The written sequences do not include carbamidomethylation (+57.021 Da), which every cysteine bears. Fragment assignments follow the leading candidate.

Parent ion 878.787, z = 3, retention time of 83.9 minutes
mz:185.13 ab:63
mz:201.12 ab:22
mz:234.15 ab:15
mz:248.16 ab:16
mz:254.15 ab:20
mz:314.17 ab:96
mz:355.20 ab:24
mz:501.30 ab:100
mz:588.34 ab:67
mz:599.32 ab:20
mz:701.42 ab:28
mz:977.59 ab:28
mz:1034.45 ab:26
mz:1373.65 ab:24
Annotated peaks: 248.16: y2; 501.30: y5; 588.34: y6; 701.42: y7; 185.13: b2; 314.17: b3; 599.32: b5; 201.12: int(IS); 254.15: int(PGV); 355.20: int(ISPG)
Plausible peptides:
1. LAEVWMDEFKNFFYIISPGVTK | 90%
PTMs: none; Elemental formula: C127H184N26O33S; Matched intensity: 83%; Bond coverage: 7 of 21; Protein match: Polypeptide N-acetylgalactosaminyltransferase 1 (Galnt1, O08912); Protein positions: 369-390; Organism: Mus musculus; Precursor neutral mass: 2633.339 Da; Order taken from the database: L1-A2, V4-W5, M6-I15, P18-V20, T21-K22

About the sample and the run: The sample under study is from Mus musculus. Sample details: strain: GAN-KP gastric cancer cells; material: extracellular vesicles from conditioned medium. Digestion: trypsin. The peptides were measured on Q Exactive.